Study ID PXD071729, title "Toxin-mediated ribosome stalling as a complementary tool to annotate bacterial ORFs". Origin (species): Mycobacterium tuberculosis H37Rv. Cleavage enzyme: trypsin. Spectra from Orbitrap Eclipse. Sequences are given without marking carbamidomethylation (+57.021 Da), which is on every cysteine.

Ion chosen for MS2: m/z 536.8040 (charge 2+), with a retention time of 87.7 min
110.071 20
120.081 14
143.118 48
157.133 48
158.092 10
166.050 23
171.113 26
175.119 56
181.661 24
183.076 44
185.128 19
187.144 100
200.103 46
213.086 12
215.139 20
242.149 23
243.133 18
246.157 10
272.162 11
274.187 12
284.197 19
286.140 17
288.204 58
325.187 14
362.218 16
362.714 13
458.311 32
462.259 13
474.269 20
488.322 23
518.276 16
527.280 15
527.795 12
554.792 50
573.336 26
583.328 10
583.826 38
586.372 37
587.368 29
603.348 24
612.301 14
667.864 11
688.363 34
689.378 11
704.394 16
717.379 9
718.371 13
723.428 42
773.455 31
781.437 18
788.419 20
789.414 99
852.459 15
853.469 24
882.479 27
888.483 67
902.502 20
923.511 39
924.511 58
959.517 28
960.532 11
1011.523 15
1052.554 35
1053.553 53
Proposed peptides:
  LGITDVADLR (0.99)
Modifications: none; Molecular formula: C46H81N13O16; Precursor error: +1.0 ppm; Share of listed intensity explained: 27%; Bond coverage: 8 of 9; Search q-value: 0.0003; From protein: Triple specificity protein phosphatase PtpB (ptpB, I6WXK4); Order taken from the database: A7-D8
Fragment matches: 175.119 y1 +R; 288.204 y2 +L; 474.269 y4 +AD; 573.336 y5 +V; 688.363 y6 +D; 789.414 y7 +T; 902.502 y8 +I; 959.517 y9 +G; 171.113 b2 +LG; 284.197 b3 +I; 158.092 y1-17; 143.118 a2; 527.795 prec-18(2+); 272.162 int GIT; 286.140 int DVA
Another precursor seems to contribute: AQAGLLEAEHQAIVR (3+), giving 200.103 b2; 274.187 y2; 458.311 y4; 586.372 y5; 723.428 y6; 923.511 y8; 1052.554 y9